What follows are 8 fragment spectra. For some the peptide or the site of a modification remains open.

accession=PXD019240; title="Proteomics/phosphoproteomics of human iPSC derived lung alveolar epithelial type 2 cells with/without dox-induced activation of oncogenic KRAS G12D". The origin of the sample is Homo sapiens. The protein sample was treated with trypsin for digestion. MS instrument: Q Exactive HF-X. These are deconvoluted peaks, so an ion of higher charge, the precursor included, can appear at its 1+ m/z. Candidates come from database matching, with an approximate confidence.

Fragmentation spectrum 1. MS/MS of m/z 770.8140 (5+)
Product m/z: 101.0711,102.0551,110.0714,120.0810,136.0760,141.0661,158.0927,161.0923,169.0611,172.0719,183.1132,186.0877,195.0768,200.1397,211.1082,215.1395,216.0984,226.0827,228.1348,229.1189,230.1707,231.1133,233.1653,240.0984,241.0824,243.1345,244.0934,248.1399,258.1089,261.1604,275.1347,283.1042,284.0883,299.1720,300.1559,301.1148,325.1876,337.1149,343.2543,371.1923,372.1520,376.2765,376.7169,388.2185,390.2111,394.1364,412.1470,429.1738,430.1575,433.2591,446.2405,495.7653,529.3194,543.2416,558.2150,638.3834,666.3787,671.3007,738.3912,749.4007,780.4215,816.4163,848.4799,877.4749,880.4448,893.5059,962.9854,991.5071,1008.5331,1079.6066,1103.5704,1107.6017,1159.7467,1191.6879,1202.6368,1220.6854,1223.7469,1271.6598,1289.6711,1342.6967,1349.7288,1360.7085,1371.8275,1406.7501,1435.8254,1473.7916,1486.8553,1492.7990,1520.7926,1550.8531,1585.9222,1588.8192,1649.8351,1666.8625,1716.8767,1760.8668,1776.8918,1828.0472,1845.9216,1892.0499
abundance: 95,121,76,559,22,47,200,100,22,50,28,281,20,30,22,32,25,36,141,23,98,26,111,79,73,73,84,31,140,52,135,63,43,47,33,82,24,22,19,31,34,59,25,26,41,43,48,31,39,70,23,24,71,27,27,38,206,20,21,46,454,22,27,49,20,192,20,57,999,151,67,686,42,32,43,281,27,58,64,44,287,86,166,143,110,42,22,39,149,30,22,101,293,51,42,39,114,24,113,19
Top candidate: (+229.16)-RDNYVPEVSALDQEIIEVDPDTK(+229.16)EM(+15.99)LK(+229.16) [0.90]
Mass error: +0.3 ppm
Backbone bonds with an ion: 14 of 26
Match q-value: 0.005
Order not fixed by the main ion series: R1-V5, P6-E7, I16-V18, P20-D21, T22-L26
Fragment matches:
1371.83: y8-CH4SO
102.06: E immonium
1845.92: b14
1435.83: y8
1588.82: b12
230.17: cleaved tag
101.07: Q immonium
1360.71: b10
1103.57: b7
1289.67: b9
376.28: y1
1271.66: b9-H2O
1666.86: y25-NH3^2
877.47: b5
299.17: b3-H2O^2
1342.70: b10-H2O
1202.64: b8
1159.75: y6-CH4SO
1473.79: b11
1716.88: b13
1550.85: y9
1223.75: y6
1828.05: y12-CH4SO
1486.86: y9-CH4SO
136.08: Y immonium
1585.92: y10-CH4SO
1892.05: y12

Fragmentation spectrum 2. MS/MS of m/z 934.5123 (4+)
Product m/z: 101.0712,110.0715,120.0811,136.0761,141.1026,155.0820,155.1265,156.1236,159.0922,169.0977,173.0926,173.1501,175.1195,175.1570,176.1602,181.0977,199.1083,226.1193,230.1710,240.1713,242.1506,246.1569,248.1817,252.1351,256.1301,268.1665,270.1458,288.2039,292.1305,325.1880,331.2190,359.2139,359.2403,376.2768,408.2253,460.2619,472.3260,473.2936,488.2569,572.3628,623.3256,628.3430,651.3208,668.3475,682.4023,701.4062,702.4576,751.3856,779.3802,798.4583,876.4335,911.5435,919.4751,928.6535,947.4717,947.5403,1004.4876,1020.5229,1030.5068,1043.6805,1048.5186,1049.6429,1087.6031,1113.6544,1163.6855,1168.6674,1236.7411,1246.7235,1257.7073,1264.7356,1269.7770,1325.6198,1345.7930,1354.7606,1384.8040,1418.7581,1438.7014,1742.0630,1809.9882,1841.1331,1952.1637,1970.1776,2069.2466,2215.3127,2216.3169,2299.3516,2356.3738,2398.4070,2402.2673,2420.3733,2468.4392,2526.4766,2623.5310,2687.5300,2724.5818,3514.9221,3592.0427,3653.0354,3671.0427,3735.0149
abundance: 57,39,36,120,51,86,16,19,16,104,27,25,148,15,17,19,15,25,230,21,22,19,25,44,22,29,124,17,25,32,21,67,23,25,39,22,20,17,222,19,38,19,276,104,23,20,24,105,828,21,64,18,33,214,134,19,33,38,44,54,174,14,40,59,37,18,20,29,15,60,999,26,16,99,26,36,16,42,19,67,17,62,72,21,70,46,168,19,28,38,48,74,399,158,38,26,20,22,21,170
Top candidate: (+229.16)-EEYQPATPGLGM(+15.99)FVEVK(+229.16)DPEDK(+229.16)VILAR [0.98]
Mass error: -0.2 ppm
Backbone bonds with an ion: 21 of 26
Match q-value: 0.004
Order not fixed by the main ion series: P8-L10, G11-M12, P19-E20, K22-V23
Fragment matches:
1269.78: y9
779.38: b4
2623.53: y20-CH4SO
651.32: b3
230.17: cleaved tag
488.26: b2
928.65: y6
1048.52: b7
2356.37: y17-CH4SO
2687.53: y20
175.12: y1
947.47: b6
270.15: int PAT
136.08: Y immonium
751.39: a4
169.10: int PA
155.08: int PG
2526.48: y19-CH4SO
2069.25: y14
2216.32: y15
359.21: b1
1841.13: y12
876.43: b5
1970.18: y13
101.07: Q immonium
1043.68: y7
141.10: int PA-CO
2299.35: y16-CH4SO
1030.51: b7-H2O
252.14: int PAT-H2O
1742.06: y11
1020.52: a7
623.33: a3
2420.37: y17
2724.58: y21-CH4SO
120.08: F immonium
919.48: a6
325.19: int PGLG
268.17: int PGL
2402.27: b18-CH4SO
173.09: int AT
1384.80: y10
226.12: int QP
292.13: int YQ
359.24: y3
460.26: a2
256.13: int TPG
798.46: int PEDK(+229.16)V
331.22: a1
472.33: y4
701.41: int EVK(+229.16)D
181.10: int TP-H2O
246.16: y2
572.36: int VK(+229.16)D
911.54: int PEDK(+229.16)VI
473.29: int K(+229.16)D
1952.16: y13-H2O
199.11: int TP

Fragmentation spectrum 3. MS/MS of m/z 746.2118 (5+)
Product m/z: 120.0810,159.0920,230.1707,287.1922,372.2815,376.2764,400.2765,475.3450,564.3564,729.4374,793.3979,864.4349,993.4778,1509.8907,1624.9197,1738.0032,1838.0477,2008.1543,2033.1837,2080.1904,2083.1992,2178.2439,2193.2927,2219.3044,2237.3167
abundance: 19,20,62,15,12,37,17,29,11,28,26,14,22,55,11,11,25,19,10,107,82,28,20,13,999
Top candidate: (+229.16)-VTTM(+15.99)DAELEFAIQPNTTGK(+229.16)QLFDQVVK(+229.16) [0.60]
Fragment matches:
230.17: cleaved tag
376.28: y1
475.35: y2
793.40: b5
993.48: b7
120.08: F immonium
864.43: b6
2033.18: y14

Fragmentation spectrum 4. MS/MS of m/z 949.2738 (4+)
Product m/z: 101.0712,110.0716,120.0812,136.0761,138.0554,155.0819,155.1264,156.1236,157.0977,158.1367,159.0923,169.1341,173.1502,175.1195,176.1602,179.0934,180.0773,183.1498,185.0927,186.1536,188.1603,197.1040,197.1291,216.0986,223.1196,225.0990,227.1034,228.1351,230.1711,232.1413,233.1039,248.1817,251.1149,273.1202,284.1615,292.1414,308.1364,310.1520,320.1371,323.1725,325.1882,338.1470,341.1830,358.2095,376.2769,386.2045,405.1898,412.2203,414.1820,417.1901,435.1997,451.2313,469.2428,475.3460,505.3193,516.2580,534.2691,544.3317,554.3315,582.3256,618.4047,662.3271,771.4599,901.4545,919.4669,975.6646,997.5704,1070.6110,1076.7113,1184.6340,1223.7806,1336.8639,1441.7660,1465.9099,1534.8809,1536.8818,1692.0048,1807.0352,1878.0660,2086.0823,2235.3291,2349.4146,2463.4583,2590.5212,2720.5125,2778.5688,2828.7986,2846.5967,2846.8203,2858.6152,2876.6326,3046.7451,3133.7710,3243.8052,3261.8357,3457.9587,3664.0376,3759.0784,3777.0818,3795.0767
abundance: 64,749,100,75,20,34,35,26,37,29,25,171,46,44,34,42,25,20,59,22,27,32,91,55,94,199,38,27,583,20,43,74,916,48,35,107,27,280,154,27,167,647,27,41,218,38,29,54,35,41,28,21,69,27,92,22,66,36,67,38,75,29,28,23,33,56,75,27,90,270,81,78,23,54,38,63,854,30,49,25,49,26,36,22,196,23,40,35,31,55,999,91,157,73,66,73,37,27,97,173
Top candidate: (+42.01)-AHSPVQSGLPGMQNLK(+229.16)ADPEELFTK(+229.16)LEK(+229.16) [0.99]
Mass error: -0.8 ppm
Backbone bonds with an ion: 20 of 27
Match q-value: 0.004
Order not fixed by the main ion series: A1-H2, S7-L9, G11-M12, Q13-L15, P19-E20
Fragment matches:
251.11: b2
1692.00: y10
110.07: H immonium
338.15: b3
230.17: cleaved tag
310.15: a3
376.28: y1
225.10: int HS
169.13: int PV-CO
325.19: int PVQ
320.14: b3-H2O
120.08: F immonium
223.12: a2
505.32: y2
197.13: int PV
1076.71: y5
1223.78: y6
1336.86: y7
618.40: y3
3243.81: y23-NH3
469.24: int PVQSG
534.27: b5
101.07: Q immonium
185.09: int SP
975.66: y4
2858.62: y19-NH3
216.10: int QS
1465.91: y8
412.22: int SPVQ
1878.07: y12
2235.33: y13
273.12: int QSG
233.10: b2-H2O
417.19: b4-H2O
582.33: int PVQSGL
227.10: int PE
386.20: int QSGL
157.10: int SP-CO
3664.04: y27-NH3
544.33: int K(+229.16)AD
284.16: int SPV
414.18: int PGMQ
155.08: int PG
919.47: b9
197.10: int HS-CO
1807.04: y11
662.33: b6
435.20: b4
228.14: int VQ
2086.08: b18-NH3
901.45: b9-H2O
2778.57: y18
516.26: b5-H2O
2590.52: y16
451.23: b9-H2O^2

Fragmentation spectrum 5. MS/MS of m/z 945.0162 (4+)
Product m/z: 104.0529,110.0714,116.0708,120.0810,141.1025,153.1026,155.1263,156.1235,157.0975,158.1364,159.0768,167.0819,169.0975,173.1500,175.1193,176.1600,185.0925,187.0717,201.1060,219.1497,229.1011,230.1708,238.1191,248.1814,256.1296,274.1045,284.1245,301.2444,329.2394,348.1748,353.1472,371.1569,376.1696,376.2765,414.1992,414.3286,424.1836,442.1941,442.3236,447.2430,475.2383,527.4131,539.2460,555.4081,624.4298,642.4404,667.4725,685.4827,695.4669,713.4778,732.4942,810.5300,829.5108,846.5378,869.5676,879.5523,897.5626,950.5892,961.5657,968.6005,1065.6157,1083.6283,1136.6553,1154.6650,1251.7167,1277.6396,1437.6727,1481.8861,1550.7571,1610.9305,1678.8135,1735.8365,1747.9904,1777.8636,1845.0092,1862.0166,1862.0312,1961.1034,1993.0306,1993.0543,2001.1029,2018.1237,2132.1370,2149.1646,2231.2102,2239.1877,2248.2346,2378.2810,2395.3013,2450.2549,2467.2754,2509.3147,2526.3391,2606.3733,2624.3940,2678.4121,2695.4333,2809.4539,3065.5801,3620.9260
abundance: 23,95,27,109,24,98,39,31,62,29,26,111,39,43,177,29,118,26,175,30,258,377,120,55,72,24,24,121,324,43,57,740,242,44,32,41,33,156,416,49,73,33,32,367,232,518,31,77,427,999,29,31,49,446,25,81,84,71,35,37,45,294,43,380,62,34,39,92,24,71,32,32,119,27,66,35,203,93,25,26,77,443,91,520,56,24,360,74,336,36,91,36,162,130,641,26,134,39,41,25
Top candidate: (+229.16)-RVIISAPSADAPMFVMGVNHEK(+229.16)YDNSLK(+229.16) [0.60]
Fragment matches:
230.17: cleaved tag
120.08: F immonium
110.07: H immonium
2467.28: y17
1845.01: y12-NH3
376.28: y1
2450.25: y17-NH3
1862.02: y12
1993.05: y13
869.57: b6
2239.19: y15
104.05: M immonium

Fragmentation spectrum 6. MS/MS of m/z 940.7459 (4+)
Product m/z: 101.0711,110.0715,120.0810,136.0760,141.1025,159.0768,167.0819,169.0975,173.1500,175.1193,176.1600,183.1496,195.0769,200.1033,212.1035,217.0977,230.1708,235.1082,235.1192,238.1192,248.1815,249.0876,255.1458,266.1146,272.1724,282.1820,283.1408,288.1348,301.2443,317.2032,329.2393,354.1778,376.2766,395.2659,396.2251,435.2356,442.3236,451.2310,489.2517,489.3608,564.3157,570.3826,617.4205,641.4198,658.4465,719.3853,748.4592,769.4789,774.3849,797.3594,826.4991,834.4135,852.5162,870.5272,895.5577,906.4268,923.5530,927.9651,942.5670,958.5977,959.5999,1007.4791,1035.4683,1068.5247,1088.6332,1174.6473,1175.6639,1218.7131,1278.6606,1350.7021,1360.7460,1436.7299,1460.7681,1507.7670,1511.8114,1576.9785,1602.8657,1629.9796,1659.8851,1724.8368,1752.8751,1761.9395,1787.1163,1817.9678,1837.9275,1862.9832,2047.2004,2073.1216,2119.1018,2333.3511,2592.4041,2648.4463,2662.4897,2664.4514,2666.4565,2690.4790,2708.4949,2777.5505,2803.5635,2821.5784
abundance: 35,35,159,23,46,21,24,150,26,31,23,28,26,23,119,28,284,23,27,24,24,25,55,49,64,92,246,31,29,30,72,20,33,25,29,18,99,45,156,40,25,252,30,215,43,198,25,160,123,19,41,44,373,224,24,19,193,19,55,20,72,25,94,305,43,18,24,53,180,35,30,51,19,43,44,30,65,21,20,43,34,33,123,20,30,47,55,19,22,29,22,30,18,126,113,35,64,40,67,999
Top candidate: (+229.16)-VIQAQTAFSANPANPAILSEASAPIPHDGNLYPR [0.99]
Mass error: -1.0 ppm
Backbone bonds with an ion: 18 of 33
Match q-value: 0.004
Order not fixed by the main ion series: A7-F8, A10-N11, P12-E20, S22-A23, P24-I25, P26-H27, G29-L31
Fragment matches:
852.52: b6-H2O
1068.52: y9
230.17: cleaved tag
570.38: b3
283.14: int ANP
870.53: b6
641.42: b4
719.39: y6
923.55: b7-H2O
1278.66: y11
769.48: b5
120.08: F immonium
442.32: b2
282.18: int PAI
329.24: b1
272.17: y2
255.15: y2-NH3
1436.73: y13
451.23: int PANPA
834.41: y7
1511.81: b13-NH3
1088.63: b8
1507.77: y14
101.07: Q immonium
110.07: H immonium
175.12: y1
1360.75: b11
396.23: int NPAI
301.24: a1
564.32: int PANPAI
395.27: int PAIL
1175.66: b9
136.08: Y immonium
354.18: int ANPA
435.24: y3

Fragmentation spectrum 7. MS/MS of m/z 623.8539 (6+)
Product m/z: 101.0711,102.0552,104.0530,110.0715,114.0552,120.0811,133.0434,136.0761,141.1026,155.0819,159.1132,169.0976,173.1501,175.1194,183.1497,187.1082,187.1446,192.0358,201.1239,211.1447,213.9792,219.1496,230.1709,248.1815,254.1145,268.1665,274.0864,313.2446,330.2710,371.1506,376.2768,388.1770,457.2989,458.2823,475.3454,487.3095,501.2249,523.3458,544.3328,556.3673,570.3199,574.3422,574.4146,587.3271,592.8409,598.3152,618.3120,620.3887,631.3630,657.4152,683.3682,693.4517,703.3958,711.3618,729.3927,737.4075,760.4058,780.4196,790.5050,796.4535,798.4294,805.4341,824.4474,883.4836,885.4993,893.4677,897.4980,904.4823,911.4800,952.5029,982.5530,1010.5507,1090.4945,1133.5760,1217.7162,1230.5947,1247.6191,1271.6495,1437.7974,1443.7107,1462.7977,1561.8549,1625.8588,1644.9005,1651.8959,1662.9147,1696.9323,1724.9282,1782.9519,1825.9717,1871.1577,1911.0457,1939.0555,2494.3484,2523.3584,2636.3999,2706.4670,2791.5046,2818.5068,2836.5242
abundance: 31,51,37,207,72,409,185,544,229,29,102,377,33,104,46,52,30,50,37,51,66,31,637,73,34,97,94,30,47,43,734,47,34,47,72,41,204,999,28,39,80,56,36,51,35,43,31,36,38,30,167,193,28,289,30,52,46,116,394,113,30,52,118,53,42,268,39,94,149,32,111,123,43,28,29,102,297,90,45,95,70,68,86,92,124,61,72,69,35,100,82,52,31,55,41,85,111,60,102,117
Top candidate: (+42.01)-AC(+57.02)ARPLISVYSEK(+229.16)GESSGK(+229.16)NVTLPAVFK(+229.16) [0.90]
Mass error: +0.1 ppm
Backbone bonds with an ion: 11 of 27
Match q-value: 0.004
Order not fixed by the main ion series: A3-R4, P5-L6, Y10-L23, A25-V26
Fragment matches:
523.35: y2
376.28: y1
230.17: cleaved tag
136.08: Y immonium
120.08: F immonium
790.51: y5
169.10: int PA
711.36: b6
893.47: b8-H2O
141.10: int PA-CO
501.22: b4
693.45: y4
133.04: C(cam) immonium
683.37: a6
911.48: b8
1010.55: b9
824.45: b7
796.45: a7
982.55: a9
159.11: int SV-CO
2818.51: b22-NH3
268.17: int PAV
274.09: b2
114.06: b1
574.34: int SEK(+229.16)
883.48: a8
187.11: int SV
737.41: int YSEK(+229.16)
211.14: int PL
102.06: E immonium
388.18: int C(+57.02)AR
183.15: int PL-CO
487.31: int EK(+229.16)
631.36: int SEK(+229.16)G
201.12: int IS
544.33: int EK(+229.16)G

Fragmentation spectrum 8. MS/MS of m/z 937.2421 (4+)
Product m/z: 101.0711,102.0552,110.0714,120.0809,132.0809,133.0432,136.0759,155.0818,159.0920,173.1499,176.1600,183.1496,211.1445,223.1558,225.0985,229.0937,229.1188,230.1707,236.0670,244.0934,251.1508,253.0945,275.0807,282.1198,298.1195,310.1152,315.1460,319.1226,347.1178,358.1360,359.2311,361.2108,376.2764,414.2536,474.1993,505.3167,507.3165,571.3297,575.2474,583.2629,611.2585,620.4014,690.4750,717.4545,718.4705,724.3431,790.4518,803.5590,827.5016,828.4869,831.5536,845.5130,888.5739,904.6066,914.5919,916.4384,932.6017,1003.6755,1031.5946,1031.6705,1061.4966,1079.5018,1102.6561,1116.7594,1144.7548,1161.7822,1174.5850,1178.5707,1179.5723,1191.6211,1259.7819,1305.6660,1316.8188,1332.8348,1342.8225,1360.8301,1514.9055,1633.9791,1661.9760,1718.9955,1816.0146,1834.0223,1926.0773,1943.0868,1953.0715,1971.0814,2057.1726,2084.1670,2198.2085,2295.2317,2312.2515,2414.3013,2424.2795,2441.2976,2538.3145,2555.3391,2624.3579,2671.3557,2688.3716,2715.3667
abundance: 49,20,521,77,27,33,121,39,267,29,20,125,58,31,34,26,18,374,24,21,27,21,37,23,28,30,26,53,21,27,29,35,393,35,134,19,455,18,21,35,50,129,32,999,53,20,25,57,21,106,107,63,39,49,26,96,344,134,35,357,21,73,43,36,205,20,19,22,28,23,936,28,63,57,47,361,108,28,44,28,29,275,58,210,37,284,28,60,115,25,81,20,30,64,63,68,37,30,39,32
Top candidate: (+229.16)-MK(+229.16)LTVIDTPGFGDHINNENC(+57.02)WQPIMK(+229.16) [0.99]
Mass error: -0.2 ppm
Backbone bonds with an ion: 24 of 25
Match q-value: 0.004
Order not fixed by the main ion series: P9-G10
Fragment matches:
717.45: y4
1259.78: b7
110.07: H immonium
507.32: y2
376.28: y1
230.17: cleaved tag
1360.83: b8
1031.67: b5
932.60: b4
1971.08: b14
1834.02: b13
159.09: W immonium
1943.09: a14
1144.75: b6
1003.68: a5
474.20: int PGFGD
620.40: y3
183.15: int PI-CO
2198.21: b16
1514.91: b10
831.55: b3
828.49: y5-NH3
2312.25: b17
120.08: F immonium
2555.34: b19
2441.30: b18
2538.31: b19-NH3
845.51: y5
2084.17: b15
211.14: int PI
803.56: a3
1332.83: a8
319.12: int C(+57.02)W-CO
718.47: b2
611.26: int PGFGDH
904.61: a4
101.07: Q immonium
1342.82: b8-H2O
1661.98: b11
155.08: int PG
275.08: int NC(+57.02)
1953.07: b14-H2O
1116.76: a6
361.21: b1
1031.59: y6
225.10: int DH-CO
133.04: C(cam) immonium
690.48: a2
2715.37: b20
223.16: int HI-CO
2424.28: b18-NH3
310.12: int GDH
1816.01: b13-H2O
359.23: y4^2
1719.00: b12
1305.67: y8
1633.98: a11
358.14: int NNE
251.15: int HI
229.09: int NN
914.59: b4-H2O
315.15: int WQ
2295.23: b17-NH3
1191.62: y7
253.09: int DH
244.09: int NE
347.12: int C(+57.02)W
102.06: E immonium
229.12: int ID